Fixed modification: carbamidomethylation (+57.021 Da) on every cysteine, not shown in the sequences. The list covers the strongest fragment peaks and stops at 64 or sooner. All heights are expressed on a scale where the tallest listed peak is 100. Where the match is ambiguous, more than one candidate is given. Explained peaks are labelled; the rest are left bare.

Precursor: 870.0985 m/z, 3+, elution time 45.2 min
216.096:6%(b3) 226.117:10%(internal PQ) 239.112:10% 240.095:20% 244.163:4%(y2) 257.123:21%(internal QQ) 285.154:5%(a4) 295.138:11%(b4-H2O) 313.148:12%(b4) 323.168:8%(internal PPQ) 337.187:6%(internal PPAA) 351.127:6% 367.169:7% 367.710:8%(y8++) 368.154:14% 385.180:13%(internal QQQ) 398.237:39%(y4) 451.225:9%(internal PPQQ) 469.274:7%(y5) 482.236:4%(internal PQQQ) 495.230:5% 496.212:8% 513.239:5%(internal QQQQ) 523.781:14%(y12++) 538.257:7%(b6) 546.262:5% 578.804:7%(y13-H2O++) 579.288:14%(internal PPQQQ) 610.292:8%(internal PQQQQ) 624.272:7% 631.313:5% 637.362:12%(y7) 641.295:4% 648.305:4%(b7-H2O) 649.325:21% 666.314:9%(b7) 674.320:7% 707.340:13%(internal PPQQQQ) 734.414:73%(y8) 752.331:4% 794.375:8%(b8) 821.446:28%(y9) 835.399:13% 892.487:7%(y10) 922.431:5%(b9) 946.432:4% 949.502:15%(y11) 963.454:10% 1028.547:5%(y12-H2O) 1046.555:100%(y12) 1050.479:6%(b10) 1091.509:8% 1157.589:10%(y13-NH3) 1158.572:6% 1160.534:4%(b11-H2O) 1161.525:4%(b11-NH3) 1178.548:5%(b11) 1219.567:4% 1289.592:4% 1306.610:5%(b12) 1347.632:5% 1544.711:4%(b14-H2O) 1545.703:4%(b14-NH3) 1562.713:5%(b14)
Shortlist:
1. GGTPPQQQQQQQQQPGASPPAAPGPK	firm
PTMs: none | Chemical formula: C110H174N36O38 | Calculated mass: 2607.2790 Da | Precursor mass error: -2.0 ppm | Intensity explained: 76% | Bond coverage: 18 of 25 | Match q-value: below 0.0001 | Protein match: Glutaminase kidney isoform, mitochondrial (Gls, D3Z7P3) | Protein positions: 86-111

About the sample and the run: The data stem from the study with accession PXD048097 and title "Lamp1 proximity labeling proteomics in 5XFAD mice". Derived from Mus musculus. Digestion: trypsin. Acquisition details: instrument Q Exactive, fragmentation HCD.